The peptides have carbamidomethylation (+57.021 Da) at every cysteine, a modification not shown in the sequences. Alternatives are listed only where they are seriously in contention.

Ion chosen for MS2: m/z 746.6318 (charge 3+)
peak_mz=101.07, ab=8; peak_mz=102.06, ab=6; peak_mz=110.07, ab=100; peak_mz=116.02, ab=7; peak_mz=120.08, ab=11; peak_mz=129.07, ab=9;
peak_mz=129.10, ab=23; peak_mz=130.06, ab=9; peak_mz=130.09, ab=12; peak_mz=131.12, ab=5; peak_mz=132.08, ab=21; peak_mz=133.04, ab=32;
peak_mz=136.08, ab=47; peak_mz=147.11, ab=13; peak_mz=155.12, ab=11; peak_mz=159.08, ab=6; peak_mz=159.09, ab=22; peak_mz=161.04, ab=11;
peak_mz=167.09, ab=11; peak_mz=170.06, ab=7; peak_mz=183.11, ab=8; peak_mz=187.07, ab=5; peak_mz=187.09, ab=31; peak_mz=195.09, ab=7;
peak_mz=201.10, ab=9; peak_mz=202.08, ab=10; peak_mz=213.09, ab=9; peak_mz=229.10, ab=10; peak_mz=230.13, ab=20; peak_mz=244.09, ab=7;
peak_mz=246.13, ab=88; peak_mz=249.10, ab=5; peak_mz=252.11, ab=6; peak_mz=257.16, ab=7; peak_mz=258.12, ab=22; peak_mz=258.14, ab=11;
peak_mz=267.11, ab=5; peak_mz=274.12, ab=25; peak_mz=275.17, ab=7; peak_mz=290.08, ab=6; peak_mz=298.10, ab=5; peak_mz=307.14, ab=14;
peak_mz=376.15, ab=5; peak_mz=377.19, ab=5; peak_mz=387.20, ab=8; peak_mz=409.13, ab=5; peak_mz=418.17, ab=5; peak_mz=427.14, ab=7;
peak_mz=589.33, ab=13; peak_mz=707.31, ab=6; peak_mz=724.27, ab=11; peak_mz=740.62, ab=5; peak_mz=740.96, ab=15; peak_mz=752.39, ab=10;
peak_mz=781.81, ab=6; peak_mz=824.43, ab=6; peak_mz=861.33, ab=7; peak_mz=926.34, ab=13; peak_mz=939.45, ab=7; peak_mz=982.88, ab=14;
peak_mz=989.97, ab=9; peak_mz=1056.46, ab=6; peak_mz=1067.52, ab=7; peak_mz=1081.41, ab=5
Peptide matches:
1. CLLCEHNTEGYHCEQCK - 99%
Modifications: only the fixed ones
Molecular formula: C89H136N28O32S4
Monoisotopic mass: 2236.8758 Da
Mass error: -1.0 ppm
Share of listed intensity explained: 59%
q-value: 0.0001
Measured neutral mass: 2236.874 Da
Stretches of unproven order: C1-L2, C4-E5, H6-E9, G10-Y11, C13-Q15
Assignments:
Imm-Q: 101.07
Imm-E: 102.06
Imm-H: 110.07
y1-H2O: 129.10
y1-NH3: 130.09
a1: 133.04
Imm-Y: 136.08
y1: 147.11
internal EG-CO: 159.08
internal EG: 187.07
a2: 246.13
internal EH-H2O: 249.10
internal HN: 252.11
internal EH: 267.11
b2: 274.12
internal CE: 290.08
internal HC: 298.10
y2: 307.14
b3: 387.20
internal CEH-H2O: 409.13
y3-NH3: 418.17
internal CEH: 427.14
y5: 724.27
prec-H2O³⁺: 740.62
prec-NH3³⁺: 740.96
y12²⁺: 781.81
y6: 861.33
y14²⁺: 926.34
y15²⁺: 982.88
y8: 1081.41

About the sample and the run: The sample material stems from Brugia malayi. Experimental condition: material: whole worms; time: adult male; treatment: PNGase F deglycosylation in 18O water; extract: total tryptic peptides (no enrichment). Protein digestion was performed with trypsin. The peptides were measured on Q Exactive.